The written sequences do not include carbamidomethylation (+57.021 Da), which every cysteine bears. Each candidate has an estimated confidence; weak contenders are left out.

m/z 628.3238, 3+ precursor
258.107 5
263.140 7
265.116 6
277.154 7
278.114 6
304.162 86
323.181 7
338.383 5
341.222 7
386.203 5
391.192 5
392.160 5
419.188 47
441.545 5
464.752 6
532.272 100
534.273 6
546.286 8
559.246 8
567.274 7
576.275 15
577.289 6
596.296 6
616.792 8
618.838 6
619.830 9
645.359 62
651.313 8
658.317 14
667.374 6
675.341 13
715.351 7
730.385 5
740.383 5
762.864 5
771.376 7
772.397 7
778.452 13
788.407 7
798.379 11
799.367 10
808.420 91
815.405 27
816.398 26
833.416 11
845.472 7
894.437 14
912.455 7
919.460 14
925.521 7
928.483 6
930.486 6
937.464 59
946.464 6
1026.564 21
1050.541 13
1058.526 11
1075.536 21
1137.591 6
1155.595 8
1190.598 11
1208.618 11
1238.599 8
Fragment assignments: 277.154: int YL, 278.114: int YN, 304.162: y2, 323.181: y5++, 419.188: y3, 532.272: y4, 559.246: b5-NH3, 576.275: b5, 596.296: y10-NH3++, 645.359: y5, 658.317: b6-NH3, 675.341: b6, 715.351: b7-NH3, 808.420: y6, 815.405: b8-H2O, 816.398: b8-NH3, 833.416: b8, 919.460: y7-H2O, 928.483: b9-H2O, 937.464: y7, 1050.541: y8, 1058.526: b10-NH3, 1075.536: b10, 1190.598: y10-H2O, 1208.618: y10, 1238.599: b11
Proposed sequence: LAYNNVGTIEYLLDER
Confidence: 99%
Competing matches: none in contention
Mods: none
Chemical formula: C84H131N21O28
Explained intensity: 71%
Backbone bonds with an ion: 9 of 15
Residues whose order the peaks leave open: L1-N5, G7-T8, E15-R16

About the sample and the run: The biological material was derived from Myxococcus xanthus DK 1622. Recorded for this sample: strain: DK1622 background; material: cells. The digestion used trypsin. How were the spectra acquired? On Orbitrap Exploris 480, using HCD.